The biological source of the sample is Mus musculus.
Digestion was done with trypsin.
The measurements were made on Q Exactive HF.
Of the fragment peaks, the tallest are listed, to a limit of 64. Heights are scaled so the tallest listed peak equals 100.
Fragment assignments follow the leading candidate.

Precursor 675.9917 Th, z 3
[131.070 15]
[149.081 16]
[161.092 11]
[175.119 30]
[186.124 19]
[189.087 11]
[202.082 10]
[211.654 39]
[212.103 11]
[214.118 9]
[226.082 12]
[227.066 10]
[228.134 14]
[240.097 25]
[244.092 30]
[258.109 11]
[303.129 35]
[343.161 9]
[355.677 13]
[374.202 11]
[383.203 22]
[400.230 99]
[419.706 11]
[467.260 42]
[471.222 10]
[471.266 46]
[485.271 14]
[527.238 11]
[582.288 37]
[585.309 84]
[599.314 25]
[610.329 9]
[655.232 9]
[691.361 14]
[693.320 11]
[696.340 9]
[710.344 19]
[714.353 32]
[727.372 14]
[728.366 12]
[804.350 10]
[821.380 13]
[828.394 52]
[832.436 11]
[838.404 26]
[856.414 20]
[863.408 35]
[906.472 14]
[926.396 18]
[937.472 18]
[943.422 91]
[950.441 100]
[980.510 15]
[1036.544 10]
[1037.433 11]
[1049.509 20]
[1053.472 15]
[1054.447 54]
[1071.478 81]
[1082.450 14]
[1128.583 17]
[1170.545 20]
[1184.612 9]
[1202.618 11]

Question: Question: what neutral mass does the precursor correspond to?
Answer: (m/z − 1.00728) × 3 = 2024.953 Da.

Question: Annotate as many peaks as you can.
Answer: 175.119 = y1 +R, 400.230 = y3 +PQ, 471.266 = y4 +A, 585.309 = y5 +N, 714.353 = y6 +E, 828.394 = y7 +N, 943.422 = y8 +D, 1071.478 = y9 +Q, 1170.545 = y10 +V, 258.109 = b2 +EQ, 485.271 = b4 +KV, 856.414 = b7 +DQQ, 383.203 = y3-17, 696.340 = y6-18, 926.396 = y8-17, 1053.472 = y9-18, 1054.447 = y9-17, 527.238 = y9-18^2, 240.097 = b2-18, 467.260 = b4-18, 582.288 = b5-18, 710.344 = b6-18, 355.677 = b6-18^2, 838.404 = b7-18, 419.706 = b7-18^2, 937.472 = b8-18, 228.134 = QV internal, 244.092 = DQ internal, 343.161 = VDQ internal, 471.222 = VDQQ internal

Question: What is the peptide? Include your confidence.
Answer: EQKVDQQVQDNENAPQR
Posterior probability: 0.99
Other candidates: none

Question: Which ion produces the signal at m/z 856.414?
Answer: The signal at m/z 856.414 is annotated b7: the first 7 residues (EQKVDQQ), charge 1+.

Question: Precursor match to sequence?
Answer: m/z calculated: 675.9910. Resulting error: +1.0 ppm.

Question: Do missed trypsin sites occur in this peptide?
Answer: 1 altogether: after K3.

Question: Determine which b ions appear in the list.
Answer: b2, b4 and b7.